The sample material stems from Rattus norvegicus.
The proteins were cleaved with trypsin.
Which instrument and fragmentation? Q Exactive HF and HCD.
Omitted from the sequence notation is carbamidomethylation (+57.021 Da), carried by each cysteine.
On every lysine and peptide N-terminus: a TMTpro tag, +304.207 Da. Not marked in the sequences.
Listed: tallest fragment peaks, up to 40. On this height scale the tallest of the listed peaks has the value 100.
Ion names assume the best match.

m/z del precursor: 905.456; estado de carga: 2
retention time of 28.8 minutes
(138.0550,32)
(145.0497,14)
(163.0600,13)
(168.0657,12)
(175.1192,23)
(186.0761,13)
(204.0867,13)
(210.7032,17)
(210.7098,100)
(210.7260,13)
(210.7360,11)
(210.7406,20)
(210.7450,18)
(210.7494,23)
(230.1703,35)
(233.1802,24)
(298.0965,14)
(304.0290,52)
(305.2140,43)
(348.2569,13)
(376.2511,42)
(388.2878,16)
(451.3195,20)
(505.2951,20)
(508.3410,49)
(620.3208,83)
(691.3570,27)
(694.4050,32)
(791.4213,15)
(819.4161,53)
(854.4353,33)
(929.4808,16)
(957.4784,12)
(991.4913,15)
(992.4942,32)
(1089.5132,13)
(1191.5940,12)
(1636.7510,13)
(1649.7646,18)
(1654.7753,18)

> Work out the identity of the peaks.
451.3195 y1; 508.3410 y2; 694.4050 y4; 854.4353 y5; 991.4913 y6; 376.2511 b1; 505.2951 b2; 620.3208 b3; 691.3570 b4; 819.4161 b5; 348.2569 a1; 791.4213 a5; 305.2140 whole tag

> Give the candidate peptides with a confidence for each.
- AEDAQHCGEGK | 99%

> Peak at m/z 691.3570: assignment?
At m/z 691.3570: b4, corresponding to the first 4 residues (AEDA), charge 1+.

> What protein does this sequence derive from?
Sodium-coupled neutral amino acid transporter 3 (Slc38a3, Q9JHZ9), residues 35 to 45.